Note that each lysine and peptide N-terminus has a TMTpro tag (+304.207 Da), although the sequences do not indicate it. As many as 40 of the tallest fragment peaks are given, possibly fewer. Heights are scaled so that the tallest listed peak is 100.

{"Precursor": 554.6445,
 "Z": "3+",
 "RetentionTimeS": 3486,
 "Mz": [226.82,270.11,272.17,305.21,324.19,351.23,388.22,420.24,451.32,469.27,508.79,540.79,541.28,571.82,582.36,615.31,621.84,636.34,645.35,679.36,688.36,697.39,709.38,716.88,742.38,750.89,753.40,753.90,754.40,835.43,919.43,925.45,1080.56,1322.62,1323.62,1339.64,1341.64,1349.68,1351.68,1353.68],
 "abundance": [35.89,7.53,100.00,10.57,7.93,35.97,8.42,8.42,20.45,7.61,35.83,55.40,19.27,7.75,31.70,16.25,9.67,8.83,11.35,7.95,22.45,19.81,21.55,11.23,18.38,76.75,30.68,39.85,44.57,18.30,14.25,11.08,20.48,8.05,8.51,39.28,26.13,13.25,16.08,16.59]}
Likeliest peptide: DREFIDMK
Estimated confidence: firm
Competing matches: n/a
Molecular formula: C61[13C]14H122N14[15N]4O21S | Calculated monoisotopic mass: 1660.9104 Da | Mass error: +0.8 ppm | Share of listed intensity explained: 24% | From protein: Uncharacterized protein (Bd0183, Q6MRA8) | Protein positions: 93-100 | Species: Bdellovibrio bacteriovorus | Precursor neutral mass: 1660.912 Da
Fragment assignments:
305.21,whole tag
420.24,b1
451.32,y1
540.79,b6^2
582.36,y2
621.84,y7^2
688.36,b3-17
697.39,y3
835.43,b4-17
1080.56,b6

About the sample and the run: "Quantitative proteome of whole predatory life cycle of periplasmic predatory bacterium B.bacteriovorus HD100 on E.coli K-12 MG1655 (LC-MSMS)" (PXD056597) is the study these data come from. Sample: Bdellovibrio bacteriovorus HD100. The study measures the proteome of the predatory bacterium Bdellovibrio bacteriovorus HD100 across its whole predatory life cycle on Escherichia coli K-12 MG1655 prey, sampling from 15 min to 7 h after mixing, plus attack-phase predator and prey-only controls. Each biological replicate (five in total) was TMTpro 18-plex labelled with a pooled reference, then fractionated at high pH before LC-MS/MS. Sample conditions: strain: HD100 and K-12 MG1655; material: cell pellet; genotype: wild type; medium: Ca/HEPES buffer. Protease: trypsin. Mass spectrometer used: Orbitrap Fusion Lumos.